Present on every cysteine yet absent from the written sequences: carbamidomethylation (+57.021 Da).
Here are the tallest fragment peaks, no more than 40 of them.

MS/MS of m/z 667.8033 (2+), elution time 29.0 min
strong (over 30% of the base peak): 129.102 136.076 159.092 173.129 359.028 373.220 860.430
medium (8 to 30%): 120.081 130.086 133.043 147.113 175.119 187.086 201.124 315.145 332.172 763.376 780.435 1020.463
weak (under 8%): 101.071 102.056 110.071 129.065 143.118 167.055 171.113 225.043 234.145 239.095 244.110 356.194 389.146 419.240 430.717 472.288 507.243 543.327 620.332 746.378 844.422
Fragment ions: 175.12 -> y1 | 373.22 -> y3 | 472.29 -> y4 | 543.33 -> y5 | 763.38 -> y7 | 860.43 -> y8 | 430.72 -> y8^2 | 1020.46 -> y9 | 129.07 -> b2 | 315.15 -> b3 | 356.19 -> y3-17 | 101.07 -> a2 | 143.12 -> internal-AV-28 | 171.11 -> internal-AV | 244.11 -> internal-GW | 389.15 -> internal-PGM[+31.9898]A | 133.04 -> imm C(cam) | 159.09 -> imm W
Putative IDs:
#1 AGWCPGM[+31.9898]AVPTR: 0.90
Mods: dioxidation on M7
Formula: C56H87N17O17S2
Matched intensity: 54%
Bond coverage: 8 of 11
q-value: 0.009
Measured neutral mass: 1333.592 Da

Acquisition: Digestion: trypsin. Which instrument? Q Exactive.